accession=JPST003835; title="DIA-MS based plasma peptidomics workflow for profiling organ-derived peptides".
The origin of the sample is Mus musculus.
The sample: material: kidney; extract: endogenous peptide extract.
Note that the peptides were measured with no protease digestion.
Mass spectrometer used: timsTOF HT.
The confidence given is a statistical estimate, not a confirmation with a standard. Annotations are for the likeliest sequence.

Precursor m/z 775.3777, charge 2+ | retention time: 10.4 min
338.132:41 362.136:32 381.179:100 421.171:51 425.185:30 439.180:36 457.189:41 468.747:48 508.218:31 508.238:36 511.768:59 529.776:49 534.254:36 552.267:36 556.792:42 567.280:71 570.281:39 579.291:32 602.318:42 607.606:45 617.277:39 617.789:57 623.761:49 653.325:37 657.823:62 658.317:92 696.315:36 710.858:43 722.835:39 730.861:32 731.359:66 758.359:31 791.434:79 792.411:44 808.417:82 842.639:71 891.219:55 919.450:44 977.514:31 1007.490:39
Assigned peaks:
y3 381.179
y12++ 710.858
b4 457.189
b5 570.281
b12++ 730.861
y11-H2O++ 653.325
b3-H2O 338.132
b4-H2O 439.180
b5-H2O 552.267
b7-H2O 808.417
b8-H2O++ 468.747
b11-H2O++ 657.823
b11-NH3++ 658.317
Suggested sequence: EPETLKQQSQYQA (prob. 0.90)
Calculated monoisotopic mass: 1548.7420 Da; Mass error: -0.7 ppm; Matched intensity: 36%; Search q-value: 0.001; Precursor neutral mass: 1548.741 Da; Order not fixed by the main ion series: P2-T4, K6-Q10, Y11-Q12